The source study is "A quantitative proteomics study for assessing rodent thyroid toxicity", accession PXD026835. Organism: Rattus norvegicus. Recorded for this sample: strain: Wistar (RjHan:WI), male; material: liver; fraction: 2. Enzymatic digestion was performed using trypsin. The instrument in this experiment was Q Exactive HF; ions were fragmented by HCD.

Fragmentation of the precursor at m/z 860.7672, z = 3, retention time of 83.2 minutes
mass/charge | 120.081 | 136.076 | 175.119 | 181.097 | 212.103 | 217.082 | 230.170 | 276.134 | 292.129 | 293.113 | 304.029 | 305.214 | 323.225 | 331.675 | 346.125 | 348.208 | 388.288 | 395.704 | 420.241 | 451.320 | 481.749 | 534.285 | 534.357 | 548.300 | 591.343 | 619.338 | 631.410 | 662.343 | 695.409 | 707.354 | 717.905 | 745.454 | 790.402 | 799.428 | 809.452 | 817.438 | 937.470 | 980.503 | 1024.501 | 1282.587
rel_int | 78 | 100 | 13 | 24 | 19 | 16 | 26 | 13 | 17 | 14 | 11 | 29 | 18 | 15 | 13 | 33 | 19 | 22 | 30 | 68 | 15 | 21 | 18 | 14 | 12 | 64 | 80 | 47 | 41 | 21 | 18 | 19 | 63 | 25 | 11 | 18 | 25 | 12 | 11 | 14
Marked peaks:
y1: 451.320
y3: 695.409
y3 2+: 348.208
y4: 809.452
b1: 420.241
b3: 534.285
b4: 662.343
b5: 790.402
b6: 937.470
b7: 1024.501
b9: 1282.587
y2-CH4SO: 534.357
y3-CH4SO: 631.410
y4-CH4SO: 745.454
internal SEE: 346.125
imm(F): 120.081
cleaved tag: 305.214
Candidates, best first: {"[TMTpro]-DGGQQFSEEFQTLNPM[Oxidation]K[TMTpro]": 0.99}
Mods: a TMTpro tag on the N-terminus, oxidation on M16 and a TMTpro tag on K17
Formula: C100[13C]14H176N24[15N]4O37S
Calculated mass: 2579.2823 Da
Error: -1.0 ppm
Organism: Rattus norvegicus
Order not fixed by the main ion series: F10-L13, P15-M16